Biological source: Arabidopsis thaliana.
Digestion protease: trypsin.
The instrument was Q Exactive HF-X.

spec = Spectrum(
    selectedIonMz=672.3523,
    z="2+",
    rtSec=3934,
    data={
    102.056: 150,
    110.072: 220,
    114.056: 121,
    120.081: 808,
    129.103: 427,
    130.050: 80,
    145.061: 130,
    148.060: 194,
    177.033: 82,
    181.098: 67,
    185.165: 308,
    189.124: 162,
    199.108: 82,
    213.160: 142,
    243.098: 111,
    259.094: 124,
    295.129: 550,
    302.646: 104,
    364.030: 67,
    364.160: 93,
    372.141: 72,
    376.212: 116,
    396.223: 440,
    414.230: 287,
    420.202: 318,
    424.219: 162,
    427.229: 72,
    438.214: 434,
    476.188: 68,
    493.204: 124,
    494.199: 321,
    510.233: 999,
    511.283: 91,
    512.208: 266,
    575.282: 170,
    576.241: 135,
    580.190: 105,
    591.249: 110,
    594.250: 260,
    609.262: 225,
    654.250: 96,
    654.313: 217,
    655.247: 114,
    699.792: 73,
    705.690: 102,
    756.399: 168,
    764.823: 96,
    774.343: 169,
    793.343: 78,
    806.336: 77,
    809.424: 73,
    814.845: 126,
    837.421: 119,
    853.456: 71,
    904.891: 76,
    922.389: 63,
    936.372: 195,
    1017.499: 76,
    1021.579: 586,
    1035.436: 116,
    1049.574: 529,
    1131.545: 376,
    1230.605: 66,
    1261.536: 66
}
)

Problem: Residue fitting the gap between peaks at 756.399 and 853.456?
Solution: Observed 97.057, residue mass 97.053, matched to proline (P).

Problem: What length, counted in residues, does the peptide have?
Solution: The peptide has 12 residues.

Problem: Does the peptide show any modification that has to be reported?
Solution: Modifications to report: none.

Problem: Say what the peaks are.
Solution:
| m/z | ion |
|---|---|
| 148.060 | y1 |
| 295.129 | y2 |
| 1017.499 | y9 |
| 1131.545 | y10 |
| 1230.605 | y11 |
| 213.160 | b2 |
| 414.230 | b4 |
| 756.399 | b7 |
| 853.456 | b8 |
| 427.229 | b8++ |
| 1049.574 | b10 |
| 130.050 | y1-H2O |
| 396.223 | b4-H2O |
| 185.165 | a2 |
| 1021.579 | a10 |
| 102.056 | imm(E) |
| 120.081 | imm(F) |

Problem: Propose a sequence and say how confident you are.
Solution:
- LVNSREGPPVFE (99%)

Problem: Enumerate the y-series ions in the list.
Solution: y1, y2, y9, y10 and y11.

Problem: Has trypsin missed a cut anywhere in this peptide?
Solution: Cleavage did not occur after R5; the total is 1.

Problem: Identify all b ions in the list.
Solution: b2, b4, b7, b8 and b10.